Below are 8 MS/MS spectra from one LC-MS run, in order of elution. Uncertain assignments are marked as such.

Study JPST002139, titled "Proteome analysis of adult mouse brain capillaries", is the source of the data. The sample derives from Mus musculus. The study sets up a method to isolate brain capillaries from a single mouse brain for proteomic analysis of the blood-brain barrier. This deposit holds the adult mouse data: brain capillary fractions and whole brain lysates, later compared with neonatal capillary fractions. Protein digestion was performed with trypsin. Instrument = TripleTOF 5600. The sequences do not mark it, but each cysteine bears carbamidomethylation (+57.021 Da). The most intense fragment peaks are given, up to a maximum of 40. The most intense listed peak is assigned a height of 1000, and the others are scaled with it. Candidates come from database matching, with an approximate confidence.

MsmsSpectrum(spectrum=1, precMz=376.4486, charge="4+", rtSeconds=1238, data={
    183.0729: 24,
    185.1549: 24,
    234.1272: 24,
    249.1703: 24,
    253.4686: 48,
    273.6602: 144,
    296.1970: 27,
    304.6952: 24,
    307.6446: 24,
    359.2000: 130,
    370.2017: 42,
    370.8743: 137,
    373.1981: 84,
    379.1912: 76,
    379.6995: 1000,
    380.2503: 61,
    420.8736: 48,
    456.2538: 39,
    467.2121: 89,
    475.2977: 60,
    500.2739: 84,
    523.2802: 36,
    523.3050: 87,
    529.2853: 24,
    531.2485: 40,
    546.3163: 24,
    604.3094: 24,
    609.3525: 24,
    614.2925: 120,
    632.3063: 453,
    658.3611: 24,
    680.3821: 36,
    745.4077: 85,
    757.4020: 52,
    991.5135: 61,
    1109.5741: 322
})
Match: KLECTLPDGTGRR
Certainty: 0.90
Backbone bonds with an ion: 3 of 12
Peaks accounted for:
m/z 253.4686: y7+++
m/z 273.6602: y5++
m/z 373.1981: b6++
m/z 379.6995: y7++
m/z 529.2853: y5-NH3+
m/z 546.3163: y5+
m/z 604.3094: a5+
m/z 614.2925: b5-H2O+
m/z 632.3063: b5+

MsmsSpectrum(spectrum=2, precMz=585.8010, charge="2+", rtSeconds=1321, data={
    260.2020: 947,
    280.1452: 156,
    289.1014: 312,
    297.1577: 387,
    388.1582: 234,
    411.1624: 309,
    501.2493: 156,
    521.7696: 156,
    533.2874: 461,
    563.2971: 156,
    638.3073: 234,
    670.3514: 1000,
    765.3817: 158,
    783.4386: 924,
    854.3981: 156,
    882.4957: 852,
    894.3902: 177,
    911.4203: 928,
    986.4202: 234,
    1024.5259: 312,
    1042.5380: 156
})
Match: NLMAAHSADLK
Certainty: 0.90
Backbone bonds with an ion: 3 of 10
Peaks accounted for:
m/z 260.2020: y2+
m/z 411.1624: HSAD internal
m/z 501.2493: b5+
m/z 533.2874: y5+
m/z 638.3073: b6+
m/z 670.3514: y6+
m/z 894.3902: b9-NH3+
m/z 911.4203: b9+

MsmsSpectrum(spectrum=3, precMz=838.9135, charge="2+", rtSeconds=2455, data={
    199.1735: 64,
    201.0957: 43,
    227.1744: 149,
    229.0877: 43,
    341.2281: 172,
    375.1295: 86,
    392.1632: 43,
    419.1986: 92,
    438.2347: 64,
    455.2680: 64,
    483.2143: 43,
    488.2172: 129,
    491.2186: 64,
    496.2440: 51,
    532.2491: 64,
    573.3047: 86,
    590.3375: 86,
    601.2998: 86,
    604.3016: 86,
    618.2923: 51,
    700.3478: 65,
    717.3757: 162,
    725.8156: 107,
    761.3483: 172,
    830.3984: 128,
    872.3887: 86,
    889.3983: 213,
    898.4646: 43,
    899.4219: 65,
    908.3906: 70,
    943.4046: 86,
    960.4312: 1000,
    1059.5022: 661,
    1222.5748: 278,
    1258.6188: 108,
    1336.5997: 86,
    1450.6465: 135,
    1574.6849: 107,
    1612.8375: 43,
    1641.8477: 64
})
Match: LLNNYVAQNDIEDR
Certainty: 0.99
Backbone bonds with an ion: 8 of 13
Peaks accounted for:
m/z 227.1744: b2+
m/z 438.2347: b4-NH3+
m/z 455.2680: b4+
m/z 601.2998: b5-NH3+
m/z 761.3483: y6+
m/z 830.3984: prec-NH3++
m/z 872.3887: y7-NH3+
m/z 889.3983: y7+
m/z 898.4646: b8-H2O+
m/z 943.4046: y8-NH3+
m/z 960.4312: y8+
m/z 1059.5022: y9+
m/z 1222.5748: y10+
m/z 1258.6188: b11+
m/z 1336.5997: y11+
m/z 1450.6465: y12+

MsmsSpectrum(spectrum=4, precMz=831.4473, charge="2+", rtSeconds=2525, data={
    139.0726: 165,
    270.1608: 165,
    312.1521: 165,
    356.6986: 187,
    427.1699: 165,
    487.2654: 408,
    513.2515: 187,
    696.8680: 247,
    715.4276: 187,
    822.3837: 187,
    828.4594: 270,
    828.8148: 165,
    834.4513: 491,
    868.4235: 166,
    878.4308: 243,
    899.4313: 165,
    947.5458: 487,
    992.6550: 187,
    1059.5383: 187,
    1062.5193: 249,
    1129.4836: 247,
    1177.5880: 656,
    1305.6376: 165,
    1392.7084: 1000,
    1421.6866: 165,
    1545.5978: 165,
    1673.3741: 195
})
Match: GIVSKDDITFVSGAPR
Certainty: 0.90
Backbone bonds with an ion: 5 of 15
Peaks accounted for:
m/z 487.2654: y5+
m/z 696.8680: y13++
m/z 828.4594: b8+
m/z 834.4513: y8+
m/z 947.5458: y9+
m/z 1059.5383: b10-NH3+
m/z 1177.5880: y11+
m/z 1392.7084: y13+

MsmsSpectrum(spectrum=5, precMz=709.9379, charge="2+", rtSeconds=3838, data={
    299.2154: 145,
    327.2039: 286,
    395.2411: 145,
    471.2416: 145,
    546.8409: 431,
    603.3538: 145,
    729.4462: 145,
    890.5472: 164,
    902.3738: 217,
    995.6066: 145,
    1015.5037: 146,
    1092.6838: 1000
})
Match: ALAAHLLDLGLRR
Certainty: 0.50
Peaks accounted for:
m/z 327.2039: b4+
m/z 546.8409: y9++
m/z 729.4462: y6+
m/z 1092.6838: y9+

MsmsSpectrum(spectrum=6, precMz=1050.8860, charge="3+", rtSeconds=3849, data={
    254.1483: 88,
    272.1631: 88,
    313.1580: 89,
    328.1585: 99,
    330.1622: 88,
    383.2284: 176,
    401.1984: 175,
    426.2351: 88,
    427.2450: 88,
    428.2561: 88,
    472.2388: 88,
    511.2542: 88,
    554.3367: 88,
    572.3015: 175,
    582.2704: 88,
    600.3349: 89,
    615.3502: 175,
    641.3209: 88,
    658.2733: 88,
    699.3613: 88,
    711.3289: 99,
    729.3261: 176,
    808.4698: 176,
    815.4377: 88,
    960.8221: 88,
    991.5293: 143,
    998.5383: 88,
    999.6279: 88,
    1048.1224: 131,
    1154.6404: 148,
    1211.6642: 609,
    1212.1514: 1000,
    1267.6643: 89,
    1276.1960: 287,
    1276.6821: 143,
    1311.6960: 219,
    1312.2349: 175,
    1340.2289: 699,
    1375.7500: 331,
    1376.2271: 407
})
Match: ASLEAGAEPETIITSGLISPEGLAIDHFRR
Certainty: 0.90
Backbone bonds with an ion: 9 of 29
Peaks accounted for:
m/z 254.1483: b3-H2O+
m/z 272.1631: b3+
m/z 401.1984: b4+
m/z 472.2388: b5+
m/z 511.2542: b6-H2O+
m/z 615.3502: y4+
m/z 699.3613: y12++
m/z 711.3289: b8-H2O+
m/z 991.5293: y18++
m/z 1154.6404: y21-NH3++
m/z 1211.6642: y22++
m/z 1267.6643: y23-NH3++
m/z 1276.1960: y23++
m/z 1311.6960: y24++
m/z 1340.2289: y25++
m/z 1375.7500: y26++

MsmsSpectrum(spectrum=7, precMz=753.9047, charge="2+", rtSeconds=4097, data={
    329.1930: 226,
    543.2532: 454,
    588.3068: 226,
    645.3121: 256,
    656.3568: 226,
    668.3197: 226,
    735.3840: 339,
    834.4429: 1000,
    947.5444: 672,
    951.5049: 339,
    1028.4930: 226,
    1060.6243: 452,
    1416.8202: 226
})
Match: AGNGFLLVFAINDR
Certainty: 0.90
Backbone bonds with an ion: 5 of 13
Peaks accounted for:
m/z 543.2532: b6-NH3+
m/z 588.3068: y5+
m/z 656.3568: b7-NH3+
m/z 735.3840: y6+
m/z 834.4429: y7+
m/z 947.5444: y8+
m/z 1060.6243: y9+

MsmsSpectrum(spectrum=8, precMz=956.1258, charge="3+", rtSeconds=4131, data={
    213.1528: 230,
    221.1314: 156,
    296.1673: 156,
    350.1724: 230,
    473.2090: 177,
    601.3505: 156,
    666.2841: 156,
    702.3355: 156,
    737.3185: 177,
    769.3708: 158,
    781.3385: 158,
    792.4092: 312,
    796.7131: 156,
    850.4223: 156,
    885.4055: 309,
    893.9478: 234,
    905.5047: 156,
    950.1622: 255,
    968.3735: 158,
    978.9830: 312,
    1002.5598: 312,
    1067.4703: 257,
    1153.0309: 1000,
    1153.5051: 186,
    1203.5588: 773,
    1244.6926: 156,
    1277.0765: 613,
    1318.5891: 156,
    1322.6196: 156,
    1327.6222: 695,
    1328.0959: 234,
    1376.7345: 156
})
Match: VITFTGCMGETYFDNKPIGLWNFR
Certainty: 0.90
Backbone bonds with an ion: 9 of 23
Peaks accounted for:
m/z 350.1724: TFT internal
m/z 792.4092: y6+
m/z 905.5047: y7+
m/z 978.9830: y16++
m/z 1002.5598: y8+
m/z 1153.0309: y19++
m/z 1203.5588: y20++
m/z 1244.6926: y10+
m/z 1277.0765: y21++
m/z 1318.5891: y22-H2O++
m/z 1327.6222: y22++